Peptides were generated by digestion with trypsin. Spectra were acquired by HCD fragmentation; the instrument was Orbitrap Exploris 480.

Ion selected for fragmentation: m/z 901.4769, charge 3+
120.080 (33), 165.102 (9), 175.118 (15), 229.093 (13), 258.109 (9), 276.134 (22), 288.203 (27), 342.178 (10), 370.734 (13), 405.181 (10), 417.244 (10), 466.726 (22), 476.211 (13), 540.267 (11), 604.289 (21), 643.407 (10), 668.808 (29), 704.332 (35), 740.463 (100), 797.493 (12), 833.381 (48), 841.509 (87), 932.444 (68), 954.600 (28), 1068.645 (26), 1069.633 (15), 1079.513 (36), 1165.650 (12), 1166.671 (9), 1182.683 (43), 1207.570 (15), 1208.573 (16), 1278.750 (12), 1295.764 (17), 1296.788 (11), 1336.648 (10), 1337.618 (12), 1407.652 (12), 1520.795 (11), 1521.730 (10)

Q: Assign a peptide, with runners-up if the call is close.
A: TGREPYEVFQEALNNITPLLEIR, 99%

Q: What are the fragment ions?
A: 120.080 (imm. F); 175.118 (y1); 229.093 (int NN); 258.109 (int QE); 276.134 (int FQ); 288.203 (y2); 342.178 (int LNN); 370.734 (y6^2); 417.244 (y3); 466.726 (b8^2); 476.211 (int FQEA); 540.267 (b9^2); 604.289 (b10^2); 643.407 (y5); 668.808 (b11^2); 704.332 (b6); 740.463 (y6); 833.381 (b7); 841.509 (y7); 932.444 (b8); 954.600 (y8); 1068.645 (y9); 1079.513 (b9); 1165.650 (y10-NH3); 1182.683 (y10); 1207.570 (b10); 1208.573 (b10 13C); 1278.750 (y11-NH3); 1295.764 (y11); 1407.652 (b12)

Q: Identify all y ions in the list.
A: y1, y2, y3, y5, y6, y7, y8, y9, y10 and y11.

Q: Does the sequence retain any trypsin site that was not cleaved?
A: Total missed: 1 (after R3).

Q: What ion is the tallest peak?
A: Peak m/z 740.463 -> y6: the last 6 residues (PLLEIR), charge 1+.

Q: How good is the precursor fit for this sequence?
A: Theoretical m/z = 901.4765, thus error = +0.5 ppm.